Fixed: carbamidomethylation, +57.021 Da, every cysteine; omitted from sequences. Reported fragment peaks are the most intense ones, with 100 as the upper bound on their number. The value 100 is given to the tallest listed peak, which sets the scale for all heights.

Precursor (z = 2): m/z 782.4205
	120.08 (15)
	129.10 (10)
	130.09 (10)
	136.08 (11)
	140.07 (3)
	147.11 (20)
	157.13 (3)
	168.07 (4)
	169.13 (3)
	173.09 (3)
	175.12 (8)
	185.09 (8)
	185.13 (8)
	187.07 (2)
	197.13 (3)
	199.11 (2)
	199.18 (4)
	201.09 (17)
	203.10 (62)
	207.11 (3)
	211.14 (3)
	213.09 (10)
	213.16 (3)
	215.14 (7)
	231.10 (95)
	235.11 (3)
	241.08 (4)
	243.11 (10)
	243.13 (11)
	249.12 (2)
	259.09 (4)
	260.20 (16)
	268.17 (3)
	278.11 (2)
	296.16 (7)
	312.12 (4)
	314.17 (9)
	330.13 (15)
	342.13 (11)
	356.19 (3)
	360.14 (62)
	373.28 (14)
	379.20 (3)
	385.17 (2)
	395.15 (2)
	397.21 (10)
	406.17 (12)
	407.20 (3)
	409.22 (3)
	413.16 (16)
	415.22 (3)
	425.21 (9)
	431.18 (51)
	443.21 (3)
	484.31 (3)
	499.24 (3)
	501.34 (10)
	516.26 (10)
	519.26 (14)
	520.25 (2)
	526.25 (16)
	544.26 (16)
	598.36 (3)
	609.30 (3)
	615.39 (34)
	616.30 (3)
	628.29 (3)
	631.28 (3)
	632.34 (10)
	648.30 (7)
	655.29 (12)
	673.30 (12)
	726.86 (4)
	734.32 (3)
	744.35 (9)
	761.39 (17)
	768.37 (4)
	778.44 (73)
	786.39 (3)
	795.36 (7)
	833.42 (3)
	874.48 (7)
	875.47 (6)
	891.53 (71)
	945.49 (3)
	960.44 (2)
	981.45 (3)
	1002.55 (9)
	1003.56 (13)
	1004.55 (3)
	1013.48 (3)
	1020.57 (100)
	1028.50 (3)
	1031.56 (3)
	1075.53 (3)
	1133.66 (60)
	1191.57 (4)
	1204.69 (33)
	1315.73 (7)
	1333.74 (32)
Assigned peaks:
* 147.11 = y1
* 260.20 = y2
* 373.28 = y3
* 501.34 = y4
* 615.39 = y5
* 778.44 = y6
* 891.53 = y7
* 1020.57 = y8
* 1133.66 = y9
* 1204.69 = y10
* 1333.74 = y11
* 231.10 = b2
* 360.14 = b3
* 431.18 = b4
* 544.26 = b5
* 673.30 = b6
* 786.39 = b7
* 129.10 = y1-H2O
* 130.09 = y1-NH3
* 484.31 = y4-NH3
* 598.36 = y5-NH3
* 1315.73 = y11-H2O
* 213.09 = b2-H2O
* 342.13 = b3-H2O
* 413.16 = b4-H2O
* 526.25 = b5-H2O
* 655.29 = b6-H2O
* 768.37 = b7-H2O
* 203.10 = a2
* 516.26 = a5
* 157.13 = int(AL-CO)
* 173.09 = int(EA-CO)
* 185.13 = int(AL)
* 201.09 = int(EA)
* 215.14 = int(LQ(+0.98)-CO)
* 241.08 = int(EE-H2O)
* 243.11 = int(NQ)
* 243.13 = int(LQ(+0.98))
* 259.09 = int(EE)
* 278.11 = int(YN)
* 296.16 = int(EAL-H2O)
* 312.12 = int(EEA-H2O)
* 314.17 = int(EAL)
* 330.13 = int(EEA)
* 356.19 = int(NQI)
* 406.17 = int(YNQ)
* 443.21 = int(EEAL)
* 519.26 = int(LYNQ)
* 136.08 = immonium Y
Possible sequences: {"TEEALQ(+0.98)LYNQIIK": 0.99}
Elemental formula: C70H114N16O24 | Precursor neutral mass: 1562.826 Da

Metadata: The sample was obtained from Homo sapiens. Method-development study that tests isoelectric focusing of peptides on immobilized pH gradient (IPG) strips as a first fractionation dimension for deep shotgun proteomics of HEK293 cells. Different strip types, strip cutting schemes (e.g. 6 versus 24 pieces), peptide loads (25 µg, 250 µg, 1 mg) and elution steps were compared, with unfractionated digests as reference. Sample details: run type: fraction series; strain: HEK293; material: cells; fraction: 08. Enzyme: trypsin. The peptide ions were fragmented by HCD.